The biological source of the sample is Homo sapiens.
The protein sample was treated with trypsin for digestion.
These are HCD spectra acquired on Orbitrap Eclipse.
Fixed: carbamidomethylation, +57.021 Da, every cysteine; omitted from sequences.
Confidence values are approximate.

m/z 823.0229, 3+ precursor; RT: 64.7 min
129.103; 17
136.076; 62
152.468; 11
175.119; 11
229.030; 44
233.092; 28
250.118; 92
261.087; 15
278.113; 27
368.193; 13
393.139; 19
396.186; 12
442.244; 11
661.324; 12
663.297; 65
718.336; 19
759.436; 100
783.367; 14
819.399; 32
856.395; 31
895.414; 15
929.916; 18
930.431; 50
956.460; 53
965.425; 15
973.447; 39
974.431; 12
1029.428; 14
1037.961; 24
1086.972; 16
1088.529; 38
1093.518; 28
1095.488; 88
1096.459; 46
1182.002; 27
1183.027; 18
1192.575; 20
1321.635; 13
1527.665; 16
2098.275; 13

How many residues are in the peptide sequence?
The peptide has 20 residues.

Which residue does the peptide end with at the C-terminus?
Tyrosine, i.e. Y.

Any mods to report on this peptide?
Modifications to report: none.

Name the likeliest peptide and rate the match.
1) NYDESFFEDQVHHRPPASEY: very strong

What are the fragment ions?
Imm-Y (136.08), a2 (250.12), b2-NH3 (261.09), b2 (278.11), b3 (393.14), y6 (663.30), y12^2 (718.34), y7 (819.40), y14^2 (856.40), y15^2 (929.92), y8 (956.46), y16^2 (973.45), y17^2 (1037.96), y18-NH3^2 (1086.97), y9 (1093.52), y18^2 (1095.49), y10 (1192.58)

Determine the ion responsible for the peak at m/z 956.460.
m/z 956.460 = y8; the last 8 residues (HRPPASEY), charge 1+.